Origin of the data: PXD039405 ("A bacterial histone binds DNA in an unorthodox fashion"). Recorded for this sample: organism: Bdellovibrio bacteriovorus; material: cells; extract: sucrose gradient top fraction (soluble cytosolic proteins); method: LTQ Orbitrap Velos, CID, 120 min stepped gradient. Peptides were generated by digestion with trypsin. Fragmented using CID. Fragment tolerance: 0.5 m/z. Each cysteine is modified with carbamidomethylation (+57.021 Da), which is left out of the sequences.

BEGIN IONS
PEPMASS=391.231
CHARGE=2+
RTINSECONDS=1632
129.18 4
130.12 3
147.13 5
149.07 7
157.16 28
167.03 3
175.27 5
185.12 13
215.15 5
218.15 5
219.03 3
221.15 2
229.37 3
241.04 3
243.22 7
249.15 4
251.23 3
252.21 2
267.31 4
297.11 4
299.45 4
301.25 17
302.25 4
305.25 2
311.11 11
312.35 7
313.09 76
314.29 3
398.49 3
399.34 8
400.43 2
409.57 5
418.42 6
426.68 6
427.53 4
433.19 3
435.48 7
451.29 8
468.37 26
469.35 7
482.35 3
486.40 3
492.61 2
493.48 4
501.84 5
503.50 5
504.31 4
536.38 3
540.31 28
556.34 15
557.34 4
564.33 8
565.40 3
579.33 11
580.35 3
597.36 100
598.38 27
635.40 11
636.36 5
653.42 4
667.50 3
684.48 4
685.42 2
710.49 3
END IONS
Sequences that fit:
- AIEHIAK (99%)
Mods: none
Elemental formula: C35H60N10O10
Calculated monoisotopic mass: 780.4494 Da
Cleavages seen: 5 of 6
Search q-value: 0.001
Protein match: Aspartyl/glutamyl-tRNA(Asn/Gln) amidotransferase subunit C (gatC, Q6MRL8)
Protein positions: 6-12
Protein's organism: Bdellovibrio bacteriovorus
Neutral mass: 780.447 Da
Residues the ladder does not order: H4-I5
Peaks accounted for:
m/z 129.18: y1-H2O+
m/z 147.13: y1+
m/z 157.16: a2+
m/z 185.12: b2+
m/z 218.15: y2+
m/z 468.37: y4+
m/z 469.35: y4+ isotope
m/z 564.33: b5+
m/z 565.40: b5+ isotope
m/z 579.33: y5-H2O+
m/z 597.36: y5+
m/z 598.38: y5+ isotope
m/z 635.40: b6+
m/z 636.36: b6+ isotope
m/z 710.49: y6+